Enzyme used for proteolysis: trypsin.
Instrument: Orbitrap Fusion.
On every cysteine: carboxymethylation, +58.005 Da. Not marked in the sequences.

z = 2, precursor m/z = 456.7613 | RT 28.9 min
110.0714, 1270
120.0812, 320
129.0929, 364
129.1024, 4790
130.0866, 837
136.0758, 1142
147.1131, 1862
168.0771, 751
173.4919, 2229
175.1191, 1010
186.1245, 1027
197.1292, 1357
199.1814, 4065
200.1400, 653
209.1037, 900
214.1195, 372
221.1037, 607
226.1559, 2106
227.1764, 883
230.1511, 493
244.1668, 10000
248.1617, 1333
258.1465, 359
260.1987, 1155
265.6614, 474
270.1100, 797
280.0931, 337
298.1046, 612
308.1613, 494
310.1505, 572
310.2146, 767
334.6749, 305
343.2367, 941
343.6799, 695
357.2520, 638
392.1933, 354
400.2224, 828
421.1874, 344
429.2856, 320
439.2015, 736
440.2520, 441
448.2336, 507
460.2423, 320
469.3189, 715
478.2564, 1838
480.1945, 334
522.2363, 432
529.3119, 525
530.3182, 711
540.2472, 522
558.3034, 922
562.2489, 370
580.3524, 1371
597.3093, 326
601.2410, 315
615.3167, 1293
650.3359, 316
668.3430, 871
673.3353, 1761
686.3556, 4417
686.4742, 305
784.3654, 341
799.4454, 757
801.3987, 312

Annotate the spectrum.
110.0714 -> immonium H | 129.1024 -> y_1-H2O | 130.0866 -> y_1-NH3 | 147.1131 -> y_1 | 199.1814 -> a_2 | 227.1764 -> b_2 | 230.1511 -> y_2-H2O | 248.1617 -> y_2 | 308.1613 -> y_5++ | 334.6749 -> y_6-H2O++ | 343.6799 -> y_6++ | 400.2224 -> y_7++ | 460.2423 -> y_4-H2O | 478.2564 -> y_4 | 597.3093 -> y_5-H2O | 615.3167 -> y_5 | 668.3430 -> y_6-H2O | 686.3556 -> y_6 | 799.4454 -> y_7

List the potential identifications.
IIAHTETK (99%)

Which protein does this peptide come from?
Disco-interacting protein 2 homolog A (DIP2A, Q14689), residues 1371 to 1378.